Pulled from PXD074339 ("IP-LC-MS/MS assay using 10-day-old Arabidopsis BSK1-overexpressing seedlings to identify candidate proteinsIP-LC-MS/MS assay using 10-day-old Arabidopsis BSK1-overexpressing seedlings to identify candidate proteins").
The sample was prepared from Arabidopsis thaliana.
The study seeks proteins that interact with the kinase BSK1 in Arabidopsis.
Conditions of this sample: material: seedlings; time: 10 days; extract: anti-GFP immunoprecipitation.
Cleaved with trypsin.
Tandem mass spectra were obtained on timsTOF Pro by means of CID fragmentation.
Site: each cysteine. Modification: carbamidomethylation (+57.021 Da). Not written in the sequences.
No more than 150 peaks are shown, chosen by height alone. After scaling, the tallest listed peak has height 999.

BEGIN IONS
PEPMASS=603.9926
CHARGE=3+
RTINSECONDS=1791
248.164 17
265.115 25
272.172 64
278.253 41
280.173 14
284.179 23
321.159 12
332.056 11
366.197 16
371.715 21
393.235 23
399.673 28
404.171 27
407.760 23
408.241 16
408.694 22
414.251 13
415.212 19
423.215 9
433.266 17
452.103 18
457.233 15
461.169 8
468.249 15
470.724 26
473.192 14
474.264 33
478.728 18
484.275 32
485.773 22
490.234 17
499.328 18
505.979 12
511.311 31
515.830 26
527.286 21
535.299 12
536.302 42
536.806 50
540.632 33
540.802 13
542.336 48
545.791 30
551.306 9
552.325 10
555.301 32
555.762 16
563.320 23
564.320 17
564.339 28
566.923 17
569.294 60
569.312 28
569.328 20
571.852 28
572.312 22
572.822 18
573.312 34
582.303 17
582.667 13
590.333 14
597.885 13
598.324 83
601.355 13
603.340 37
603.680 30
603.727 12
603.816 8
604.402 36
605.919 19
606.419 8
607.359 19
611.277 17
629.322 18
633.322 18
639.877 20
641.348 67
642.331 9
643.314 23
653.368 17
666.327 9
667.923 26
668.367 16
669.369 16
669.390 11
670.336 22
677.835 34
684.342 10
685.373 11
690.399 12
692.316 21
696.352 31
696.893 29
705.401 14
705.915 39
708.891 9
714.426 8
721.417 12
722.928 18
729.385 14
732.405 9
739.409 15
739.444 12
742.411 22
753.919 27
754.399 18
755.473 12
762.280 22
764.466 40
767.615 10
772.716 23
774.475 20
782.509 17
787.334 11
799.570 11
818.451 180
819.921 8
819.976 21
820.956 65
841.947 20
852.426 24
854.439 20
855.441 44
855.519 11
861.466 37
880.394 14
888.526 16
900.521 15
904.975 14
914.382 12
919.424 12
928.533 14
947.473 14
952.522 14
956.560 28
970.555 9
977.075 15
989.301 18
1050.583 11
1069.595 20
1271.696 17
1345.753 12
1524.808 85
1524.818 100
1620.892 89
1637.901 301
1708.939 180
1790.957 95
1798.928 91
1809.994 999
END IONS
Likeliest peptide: TALDKGKLEDAVTYGTK (near certain)
Modified residues: none; Molecular formula: C79H132N20O28; Precursor error: +2.2 ppm; Explained intensity: 39%; Bond coverage: 11 of 16; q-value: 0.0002; Neutral mass: 1808.956 Da; Residues whose order the peaks leave open: G6-K7, L8-E9, V12-T13, Y14-G15, T16-K17
Marked peaks: prec = 1809.99; y15 = 1637.90; y16 = 1708.94; y14 = 1524.81; prec-NH3 3+ = 598.32; y12 2+ = 641.35; b10 2+ isotope = 536.81; b10 2+ = 536.30; b9 = 956.56; b10-H2O 2+ = 527.29; y8 = 854.44; y14-NH3 2+ = 754.40; y2 = 248.16; y6 = 668.37; y7 = 739.41; y4 = 468.25; y13 2+ = 705.40; b7 = 714.43